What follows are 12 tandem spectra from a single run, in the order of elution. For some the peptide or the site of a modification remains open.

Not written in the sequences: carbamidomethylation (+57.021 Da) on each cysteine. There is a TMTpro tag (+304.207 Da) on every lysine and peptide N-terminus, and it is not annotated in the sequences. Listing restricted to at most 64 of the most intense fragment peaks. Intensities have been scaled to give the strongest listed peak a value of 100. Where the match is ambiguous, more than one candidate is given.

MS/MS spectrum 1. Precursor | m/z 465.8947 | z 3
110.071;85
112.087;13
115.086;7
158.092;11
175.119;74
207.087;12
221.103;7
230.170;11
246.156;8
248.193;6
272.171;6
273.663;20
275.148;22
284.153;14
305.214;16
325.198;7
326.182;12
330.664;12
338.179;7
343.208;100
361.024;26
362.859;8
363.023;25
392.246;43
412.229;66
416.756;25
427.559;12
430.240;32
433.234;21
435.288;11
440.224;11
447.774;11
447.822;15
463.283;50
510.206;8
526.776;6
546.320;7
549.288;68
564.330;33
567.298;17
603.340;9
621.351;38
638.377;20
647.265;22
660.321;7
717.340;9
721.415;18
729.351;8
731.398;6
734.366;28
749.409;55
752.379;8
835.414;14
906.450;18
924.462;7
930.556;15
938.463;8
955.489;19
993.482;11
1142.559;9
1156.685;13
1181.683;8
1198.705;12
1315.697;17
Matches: {"SATGQHS[+79.9663]PAR": "99%"}
Backbone bonds with an ion: 9 of 9
From protein: Coiled-coil domain-containing protein 92 (Ccdc92, Q8VDN4)
Interpreted peaks: Imm-H = 110.071; Imm-R-NH3 = 112.087; y1-NH3 = 158.092; y1 = 175.119; y2 = 246.156; y5-H3PO4(2+) = 275.148; intact tag = 305.214; y3-H2O = 325.198; y3-NH3 = 326.182; y3 = 343.208; b1 = 392.246; y4-H3PO4 = 412.229; precursor-H3PO4(3+) = 433.234; a2 = 435.288; b2 = 463.283; y4 = 510.206; b8-H3PO4(2+) = 526.776; b3-H2O = 546.320; y5-H3PO4 = 549.288; b3 = 564.330; b4-H2O = 603.340; b4 = 621.351; y5 = 647.265; a5 = 721.415; b5-H2O = 731.398; y7-H3PO4 = 734.366; b5 = 749.409; y8-H3PO4 = 835.414; y9-H3PO4 = 906.450; b7-H3PO4 = 955.489

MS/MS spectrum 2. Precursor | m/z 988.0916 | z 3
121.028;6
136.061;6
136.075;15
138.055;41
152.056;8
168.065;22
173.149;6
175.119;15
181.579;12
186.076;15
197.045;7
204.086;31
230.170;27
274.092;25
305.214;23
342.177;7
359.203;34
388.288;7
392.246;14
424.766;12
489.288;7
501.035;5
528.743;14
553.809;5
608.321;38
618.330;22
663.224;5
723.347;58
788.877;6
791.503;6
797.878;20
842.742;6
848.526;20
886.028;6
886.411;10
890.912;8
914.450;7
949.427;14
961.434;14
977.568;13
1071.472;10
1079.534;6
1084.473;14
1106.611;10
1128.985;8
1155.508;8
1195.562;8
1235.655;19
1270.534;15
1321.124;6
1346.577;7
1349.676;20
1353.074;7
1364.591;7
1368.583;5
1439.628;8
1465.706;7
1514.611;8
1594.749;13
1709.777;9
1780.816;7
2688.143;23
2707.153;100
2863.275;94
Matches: {"STDDYS[+79.9663]EADEDDEEEGKPSR": "99%"}
Backbone bonds with an ion: 15 of 19
From protein: Remodeling and spacing factor 1 (Rsf1, E9PWW9)
Interpreted peaks: Imm-Y = 136.075; y1 = 175.119; intact tag = 305.214; y3-NH3 = 342.177; y3 = 359.203; b1 = 392.246; y5(2+) = 424.766; y6(2+) = 489.288; y7(2+) = 553.809; b3 = 608.321; y8(2+) = 618.330; b4 = 723.347; y11-H2O(2+) = 788.877; y4 = 791.503; y11(2+) = 797.878; y5 = 848.526; b5 = 886.411; y13(2+) = 890.912; y6 = 977.568; y16-H3PO4(2+) = 1071.472; b7-H3PO4 = 1084.473; y7 = 1106.611; y17-H3PO4(2+) = 1128.985; b8-H3PO4 = 1155.508; y8 = 1235.655; b9-H3PO4 = 1270.534; y10 = 1465.706; b11-H3PO4 = 1514.611; y11 = 1594.749; y12 = 1709.777; y13 = 1780.816

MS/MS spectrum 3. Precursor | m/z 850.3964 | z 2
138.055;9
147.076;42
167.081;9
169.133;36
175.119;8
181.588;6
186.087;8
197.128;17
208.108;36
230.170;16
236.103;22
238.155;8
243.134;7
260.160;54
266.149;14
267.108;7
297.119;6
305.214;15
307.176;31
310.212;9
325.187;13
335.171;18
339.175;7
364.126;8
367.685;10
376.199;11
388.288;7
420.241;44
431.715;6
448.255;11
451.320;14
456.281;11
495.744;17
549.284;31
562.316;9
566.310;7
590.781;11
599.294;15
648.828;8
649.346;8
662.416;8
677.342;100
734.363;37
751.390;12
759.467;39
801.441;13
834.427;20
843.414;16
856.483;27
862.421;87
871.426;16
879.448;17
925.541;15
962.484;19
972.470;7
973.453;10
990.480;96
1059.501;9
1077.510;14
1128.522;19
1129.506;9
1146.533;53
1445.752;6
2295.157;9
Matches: {"DEQGQQSS[+79.9663]PVLQ": "99%"}
Backbone bonds with an ion: 10 of 11
From protein: tRNA methyltransferase 10 homolog A (Trmt10a, Q8C1Z8)
Interpreted peaks: y1 = 147.076; int PV-CO = 169.133; int QG = 186.087; int PV = 197.128; y2-NH3 = 243.134; y2 = 260.160; intact tag = 305.214; int PVL = 310.212; int S[+79.9663]PV = 364.126; b1 = 420.241; y4 = 456.281; b2 = 549.284; a3 = 649.346; b3 = 677.342; b4 = 734.363; a5 = 834.427; b5 = 862.421; a6 = 962.484; b6-H2O = 972.470; b6-NH3 = 973.453; b6 = 990.480; b7-H2O = 1059.501; b7 = 1077.510; b8-H3PO4 = 1146.533

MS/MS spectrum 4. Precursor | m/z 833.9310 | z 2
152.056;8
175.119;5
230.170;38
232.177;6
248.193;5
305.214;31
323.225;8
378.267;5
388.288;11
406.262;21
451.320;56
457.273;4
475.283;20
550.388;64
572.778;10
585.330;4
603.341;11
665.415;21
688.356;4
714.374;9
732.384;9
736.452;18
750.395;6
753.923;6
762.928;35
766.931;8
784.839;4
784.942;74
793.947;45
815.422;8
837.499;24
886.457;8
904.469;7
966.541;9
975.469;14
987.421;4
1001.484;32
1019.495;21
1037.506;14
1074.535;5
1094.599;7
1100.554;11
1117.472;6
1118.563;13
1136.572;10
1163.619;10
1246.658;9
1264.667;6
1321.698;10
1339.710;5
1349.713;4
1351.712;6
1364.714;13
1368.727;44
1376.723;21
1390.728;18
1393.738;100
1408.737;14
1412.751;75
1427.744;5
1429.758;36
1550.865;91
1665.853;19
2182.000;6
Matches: {"TS[+79.9663]QETADVK": "99%"}
Backbone bonds with an ion: 8 of 8
From protein: Nuclear pore complex protein Nup93 (Nup93, Q8BJ71)
Interpreted peaks: intact tag = 305.214; a1 = 378.267; b1 = 406.262; y1 = 451.320; b2-H3PO4 = 475.283; y2 = 550.388; b3-H3PO4 = 603.341; y3 = 665.415; b4-H3PO4 = 732.384; y4 = 736.452; precursor-H3PO4(2+) = 784.942; y5 = 837.499; b6-H3PO4 = 904.469; y6 = 966.541; b7-H3PO4 = 1019.495; y7 = 1094.599; b7 = 1117.472; b8-H3PO4 = 1118.563; y8-H3PO4 = 1163.619

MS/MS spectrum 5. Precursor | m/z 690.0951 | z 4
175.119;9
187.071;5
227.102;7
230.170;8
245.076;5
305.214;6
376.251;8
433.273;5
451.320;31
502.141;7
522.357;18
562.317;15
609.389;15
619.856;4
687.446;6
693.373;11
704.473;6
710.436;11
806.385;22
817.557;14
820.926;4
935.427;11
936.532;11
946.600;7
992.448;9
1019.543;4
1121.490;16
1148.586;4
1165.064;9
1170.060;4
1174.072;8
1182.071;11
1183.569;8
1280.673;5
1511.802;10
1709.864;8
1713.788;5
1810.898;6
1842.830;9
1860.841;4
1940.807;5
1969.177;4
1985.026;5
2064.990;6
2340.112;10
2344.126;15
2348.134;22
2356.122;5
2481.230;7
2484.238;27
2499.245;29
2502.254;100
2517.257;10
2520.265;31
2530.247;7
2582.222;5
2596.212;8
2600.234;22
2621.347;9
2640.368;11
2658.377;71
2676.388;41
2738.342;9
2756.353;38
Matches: {"TASETRS[+79.9663]EGSEYEEIPKR": "65%", "TASET[+79.9663]RSEGSEYEEIPKR": "15%", "T[+79.9663]ASETRSEGSEYEEIPKR": "5%"}
Localization is not certain.
From protein: Protein PRRC2A (Prrc2a, Q7TSC1)
Interpreted peaks for the leading candidate: y1 = 175.119; intact tag = 305.214; y7(2+) = 619.856; y3-NH3 = 687.446; b4 = 693.373; y3 = 704.473; y4 = 817.557; y11(2+) = 820.926; y5 = 946.600; b7-H3PO4 = 1019.543; b8-H3PO4 = 1148.586; y10 = 1511.802; y12-H3PO4 = 1709.864; b13-H3PO4 = 1713.788; b14-H3PO4 = 1842.830; b14 = 1940.807; y14 = 2064.990

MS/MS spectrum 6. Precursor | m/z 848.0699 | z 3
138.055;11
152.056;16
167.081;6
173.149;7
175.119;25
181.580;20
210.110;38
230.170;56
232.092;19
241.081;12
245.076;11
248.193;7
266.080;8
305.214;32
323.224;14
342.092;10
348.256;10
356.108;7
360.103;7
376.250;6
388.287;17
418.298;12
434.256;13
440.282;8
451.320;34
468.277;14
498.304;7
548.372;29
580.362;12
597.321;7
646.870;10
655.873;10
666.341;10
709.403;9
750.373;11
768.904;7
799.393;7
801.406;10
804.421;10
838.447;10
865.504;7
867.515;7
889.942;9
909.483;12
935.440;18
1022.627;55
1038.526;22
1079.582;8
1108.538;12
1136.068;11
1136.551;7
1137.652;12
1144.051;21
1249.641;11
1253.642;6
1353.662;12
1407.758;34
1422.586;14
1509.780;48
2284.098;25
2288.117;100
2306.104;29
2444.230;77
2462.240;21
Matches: {"YES[+79.9663]GPDGGEEDGTGSLKR": "90%"}
Backbone bonds with an ion: 7 of 17
From protein: Kinesin light chain (Klc1, Q7M6Z9)
Interpreted peaks: y1 = 175.119; intact tag = 305.214; a1 = 440.282; b1 = 468.277; b2 = 597.321; b3-H3PO4 = 666.341; y15(2+) = 889.942; b6-H3PO4 = 935.440; y7 = 1022.627; y8 = 1137.652; b11-H3PO4 = 1422.586; y12 = 1509.780

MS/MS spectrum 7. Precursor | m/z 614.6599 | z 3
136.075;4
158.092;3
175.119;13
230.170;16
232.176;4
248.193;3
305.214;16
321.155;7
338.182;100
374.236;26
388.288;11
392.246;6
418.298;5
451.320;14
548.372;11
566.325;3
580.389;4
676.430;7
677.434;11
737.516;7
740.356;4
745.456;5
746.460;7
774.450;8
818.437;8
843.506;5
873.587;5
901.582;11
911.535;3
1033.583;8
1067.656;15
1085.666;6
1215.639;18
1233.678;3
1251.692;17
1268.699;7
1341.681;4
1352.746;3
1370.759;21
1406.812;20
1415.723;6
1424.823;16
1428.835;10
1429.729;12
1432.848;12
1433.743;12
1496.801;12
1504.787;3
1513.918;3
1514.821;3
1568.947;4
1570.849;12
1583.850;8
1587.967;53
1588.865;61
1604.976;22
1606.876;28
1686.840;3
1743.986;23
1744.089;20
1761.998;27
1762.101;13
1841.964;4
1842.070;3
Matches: {"S[+79.9663]PTKSSLDYR": "70%", "SPT[+79.9663]KSSLDYR": "15%"}
Localization is not certain.
From protein: RNA-binding protein 14 (Rbm14, Q8C2Q3)
Interpreted peaks for the leading candidate: Imm-Y = 136.075; y1-NH3 = 158.092; y1 = 175.119; intact tag = 305.214; y2-NH3 = 321.155; y2 = 338.182; y6 = 740.356; y9-H2O = 1352.746; y9 = 1370.759; b8-H3PO4 = 1406.812; b8 = 1504.787; precursor = 1841.964

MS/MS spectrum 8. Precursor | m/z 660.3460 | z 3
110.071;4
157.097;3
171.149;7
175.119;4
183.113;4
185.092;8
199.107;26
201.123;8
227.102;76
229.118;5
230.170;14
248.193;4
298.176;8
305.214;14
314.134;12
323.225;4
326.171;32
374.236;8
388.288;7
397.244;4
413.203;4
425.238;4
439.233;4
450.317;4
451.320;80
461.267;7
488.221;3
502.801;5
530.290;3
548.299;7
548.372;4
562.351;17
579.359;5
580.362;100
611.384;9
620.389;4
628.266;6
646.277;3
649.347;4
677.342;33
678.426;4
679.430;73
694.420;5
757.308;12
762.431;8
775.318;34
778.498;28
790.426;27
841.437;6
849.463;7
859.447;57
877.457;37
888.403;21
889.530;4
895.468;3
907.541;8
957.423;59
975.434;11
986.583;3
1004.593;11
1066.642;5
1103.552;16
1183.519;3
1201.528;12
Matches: {"S[+79.9663]SSELSPEVVEK": "80%", "SS[+79.9663]SELSPEVVEK": "15%"}
Localization is not certain.
From protein: Serine/arginine repetitive matrix protein 2 (Srrm2, Q8BTI8)
Interpreted peaks for the leading candidate: int SP-CO = 157.097; int LS-H2O = 183.113; int SP = 185.092; int PE-CO = 199.107; int LS = 201.123; int PE = 227.102; int EV = 229.118; int LSP = 298.176; intact tag = 305.214; int SPE = 314.134; int PEV = 326.171; int SPEV = 413.203; int PEVV = 425.238; y1 = 451.320; b2-H3PO4 = 461.267; y6(2+) = 502.801; b3-H3PO4 = 548.299; y2-H2O = 562.351; y2 = 580.362; b3-H2O = 628.266; b3 = 646.277; b4-H3PO4 = 677.342; y3 = 679.430; b4-H2O = 757.308; b4 = 775.318; y4 = 778.498; b5-H3PO4 = 790.426; b6-H3PO4 = 877.457; b5 = 888.403; y5-H2O = 889.530; y5 = 907.541; b6-H2O = 957.423; b6 = 975.434; y6-H2O = 986.583; y6 = 1004.593; b8-H3PO4 = 1103.552; b8-H2O = 1183.519; b8 = 1201.528

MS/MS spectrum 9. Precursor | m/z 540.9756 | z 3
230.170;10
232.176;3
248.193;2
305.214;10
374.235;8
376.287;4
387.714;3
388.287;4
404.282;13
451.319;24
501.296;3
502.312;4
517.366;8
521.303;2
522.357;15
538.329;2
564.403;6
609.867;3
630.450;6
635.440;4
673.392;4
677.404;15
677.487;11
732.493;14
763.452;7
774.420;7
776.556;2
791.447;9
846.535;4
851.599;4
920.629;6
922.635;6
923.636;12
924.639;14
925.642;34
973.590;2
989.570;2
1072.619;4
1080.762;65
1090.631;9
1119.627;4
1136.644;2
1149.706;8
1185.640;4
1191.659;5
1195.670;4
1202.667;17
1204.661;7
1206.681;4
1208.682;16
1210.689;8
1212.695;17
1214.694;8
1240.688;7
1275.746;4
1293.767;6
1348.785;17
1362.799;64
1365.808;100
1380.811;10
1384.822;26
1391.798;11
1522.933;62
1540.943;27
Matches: {"S[+79.9663]FRNPLAK": "90%"}
Backbone bonds with an ion: 6 of 7
From protein: Alpha-enolase (Eno1, P17182)
Interpreted peaks: intact tag = 305.214; y1 = 451.319; b6-H3PO4(2+) = 501.296; b2-H3PO4 = 521.303; y2 = 522.357; y3 = 635.440; b3-H3PO4 = 677.404; y4 = 732.493; b4-H3PO4 = 791.447; y5 = 846.535; b7-H3PO4 = 1072.619; y7 = 1149.706

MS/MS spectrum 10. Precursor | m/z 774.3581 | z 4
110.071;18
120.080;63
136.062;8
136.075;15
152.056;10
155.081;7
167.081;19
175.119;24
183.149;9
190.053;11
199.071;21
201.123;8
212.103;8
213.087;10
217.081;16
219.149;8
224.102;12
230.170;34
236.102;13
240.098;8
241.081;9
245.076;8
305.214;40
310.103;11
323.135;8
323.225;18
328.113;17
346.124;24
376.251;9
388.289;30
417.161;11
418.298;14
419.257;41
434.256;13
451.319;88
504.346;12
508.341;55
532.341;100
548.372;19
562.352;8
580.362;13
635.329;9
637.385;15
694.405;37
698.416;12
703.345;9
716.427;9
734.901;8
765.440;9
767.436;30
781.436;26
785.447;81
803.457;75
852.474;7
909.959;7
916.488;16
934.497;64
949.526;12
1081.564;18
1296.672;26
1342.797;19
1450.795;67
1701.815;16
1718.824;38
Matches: {"NLPSSMFVS[+79.9663]SDDASRS[+79.9663]PASGEGK": "25%", "NLPSSMFVSS[+79.9663]DDASRS[+79.9663]PASGEGK": "25%", "NLPSSMFVSSDDAS[+79.9663]RS[+79.9663]PASGEGK": "20%", "NLPSSMFVS[+79.9663]S[+79.9663]DDASRSPASGEGK": "10%"}
Localization is not certain.
From protein: Lariat debranching enzyme (Dbr1, Q923B1)
Interpreted peaks for the leading candidate: Imm-F = 120.080; intact tag = 305.214; b1 = 419.257; y1 = 451.319; a2 = 504.346; y2 = 508.341; b2 = 532.341; y3 = 637.385; y4 = 694.405; b4-H2O = 698.416; b4 = 716.427; y5 = 781.436; b5-H2O = 785.447; b5 = 803.457; y6 = 852.474; b6-H2O = 916.488; b6 = 934.497; y7 = 949.526; b7 = 1081.564

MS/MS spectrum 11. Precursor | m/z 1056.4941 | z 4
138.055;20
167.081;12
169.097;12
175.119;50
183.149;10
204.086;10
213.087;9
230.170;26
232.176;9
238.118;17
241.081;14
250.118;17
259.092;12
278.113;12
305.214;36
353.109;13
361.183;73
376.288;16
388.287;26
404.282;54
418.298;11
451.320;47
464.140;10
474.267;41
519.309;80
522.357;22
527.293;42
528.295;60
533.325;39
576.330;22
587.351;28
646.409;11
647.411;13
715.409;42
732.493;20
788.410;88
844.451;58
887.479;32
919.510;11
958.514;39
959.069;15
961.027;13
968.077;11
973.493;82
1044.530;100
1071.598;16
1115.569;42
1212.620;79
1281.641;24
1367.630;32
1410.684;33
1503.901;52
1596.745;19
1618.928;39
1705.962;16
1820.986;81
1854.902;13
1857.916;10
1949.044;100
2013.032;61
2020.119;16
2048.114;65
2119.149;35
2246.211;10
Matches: {"VDGPDVALKDSDQVAQS[+79.9663]DGEES[+79.9663]PAAEEQLLGER": "99%"}
Backbone bonds with an ion: 24 of 32
From protein: Protein transport protein Sec31A (Sec31a, Q3UPL0)
Interpreted peaks: int PA = 169.097; y1 = 175.119; int PD = 213.087; int EE-H2O = 241.081; int EE = 259.092; intact tag = 305.214; y3 = 361.183; a1 = 376.288; b1 = 404.282; y4 = 474.267; b2 = 519.309; b3 = 576.330; y5 = 587.351; y6 = 715.409; b5 = 788.410; y7 = 844.451; b6 = 887.479; b7 = 958.514; y8 = 973.493; y9 = 1044.530; b8 = 1071.598; y10 = 1115.569; y11 = 1212.620; y12-H3PO4 = 1281.641; y13-H3PO4 = 1410.684; b9 = 1503.901; y15-H3PO4 = 1596.745; b10 = 1618.928; b11 = 1705.962; b12 = 1820.986; b13 = 1949.044; a14 = 2020.119; b14 = 2048.114; b15 = 2119.149

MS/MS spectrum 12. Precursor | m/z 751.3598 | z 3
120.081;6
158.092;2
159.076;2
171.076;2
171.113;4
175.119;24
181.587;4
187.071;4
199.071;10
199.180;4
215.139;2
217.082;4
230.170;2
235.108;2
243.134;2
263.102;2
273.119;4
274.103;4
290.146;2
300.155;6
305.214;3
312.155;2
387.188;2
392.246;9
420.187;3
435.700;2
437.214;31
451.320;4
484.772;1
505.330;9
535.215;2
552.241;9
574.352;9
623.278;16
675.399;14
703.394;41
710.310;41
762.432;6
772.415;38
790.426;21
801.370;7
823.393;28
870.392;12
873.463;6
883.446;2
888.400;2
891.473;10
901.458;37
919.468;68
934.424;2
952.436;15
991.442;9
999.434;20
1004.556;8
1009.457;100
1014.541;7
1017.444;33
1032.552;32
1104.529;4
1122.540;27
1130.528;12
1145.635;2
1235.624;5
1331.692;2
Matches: {"SLS[+79.9663]ESELIGELSADFDR": "99%"}
Backbone bonds with an ion: 15 of 16
From protein: Calpastatin (Cast, P51125)
Interpreted peaks: Imm-F = 120.081; y1-NH3 = 158.092; int SA = 159.076; int IG = 171.113; y1 = 175.119; int GE = 187.071; int ES-H2O = 199.071; int EL-CO = 215.139; int ES = 217.082; int DF-CO = 235.108; int EL = 243.134; int DF = 263.102; y2-NH3 = 273.119; int SAD = 274.103; y2 = 290.146; int IGE = 300.155; intact tag = 305.214; int GELS = 387.188; b1 = 392.246; y3-NH3 = 420.187; y3 = 437.214; b2 = 505.330; y4-NH3 = 535.215; y4 = 552.241; b3-H3PO4 = 574.352; y5 = 623.278; b4-H3PO4 = 703.394; y6 = 710.310; b5-H3PO4 = 790.426; b4 = 801.370; y7 = 823.393; b5-H2O = 870.392; b5 = 888.400; b6-H3PO4 = 919.468; y8-H2O = 934.424; y8 = 952.436; y9-H2O = 991.442; b6-H2O = 999.434; y9 = 1009.457; b6 = 1017.444; b7-H3PO4 = 1032.552; y10-H2O = 1104.529; y10 = 1122.540; b7 = 1130.528; b8-H3PO4 = 1145.635; y11 = 1235.624; b10-H3PO4 = 1331.692

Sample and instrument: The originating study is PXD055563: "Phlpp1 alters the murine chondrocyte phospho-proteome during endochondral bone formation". Organism of origin: Mus musculus. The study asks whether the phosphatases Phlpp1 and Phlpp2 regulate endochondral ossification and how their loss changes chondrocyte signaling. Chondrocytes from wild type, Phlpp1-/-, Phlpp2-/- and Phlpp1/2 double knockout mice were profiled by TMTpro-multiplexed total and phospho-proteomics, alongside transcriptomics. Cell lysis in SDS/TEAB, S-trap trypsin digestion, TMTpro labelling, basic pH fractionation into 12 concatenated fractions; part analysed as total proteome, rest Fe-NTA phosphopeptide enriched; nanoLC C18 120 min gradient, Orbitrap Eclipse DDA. Conditions of this sample: material: chondrocytes; extract: phosphopeptide enriched (Fe-NTA); fraction: 11. Digestion was done with trypsin.